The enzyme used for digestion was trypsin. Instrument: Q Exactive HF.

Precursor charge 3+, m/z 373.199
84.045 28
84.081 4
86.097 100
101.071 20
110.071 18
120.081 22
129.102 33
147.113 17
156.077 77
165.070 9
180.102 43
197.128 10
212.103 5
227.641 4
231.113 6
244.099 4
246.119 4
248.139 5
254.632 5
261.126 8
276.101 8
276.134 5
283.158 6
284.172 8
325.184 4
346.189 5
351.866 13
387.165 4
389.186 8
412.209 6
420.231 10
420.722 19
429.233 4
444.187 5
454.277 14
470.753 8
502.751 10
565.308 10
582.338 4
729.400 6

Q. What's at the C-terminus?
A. Histidine [H].

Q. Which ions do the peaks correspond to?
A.
- y1, 156.08
- y2, 284.17
- y4, 454.28
- y4++, 227.64
- y5, 582.34
- y6, 729.40
- y7++, 429.23
- y8++, 502.75
- b2, 261.13
- b3, 389.19
- y5-NH3, 565.31
- y5-NH3++, 283.16
- y7-NH3++, 420.72
- y8-CH4SO++, 470.75
- b2-CH4SO, 197.13
- b3-CH4SO, 325.18
- parent-CH4SO+++, 351.87
- int. QF-CO, 248.14
- int. M[+15.9949]Q, 276.10
- int. QF, 276.13
- immonium Q-NH3, 84.05
- immonium K-NH3, 84.08
- immonium L/I, 86.10
- immonium Q, 101.07
- immonium H, 110.07
- immonium F, 120.08

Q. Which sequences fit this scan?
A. LM[+15.9949]QFQGLKH
Confidence: 99%
Alternative assignments: none close

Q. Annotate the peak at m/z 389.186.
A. m/z 389.186 is due to b3, that is, the first 3 residues (LMQ), charge 1+.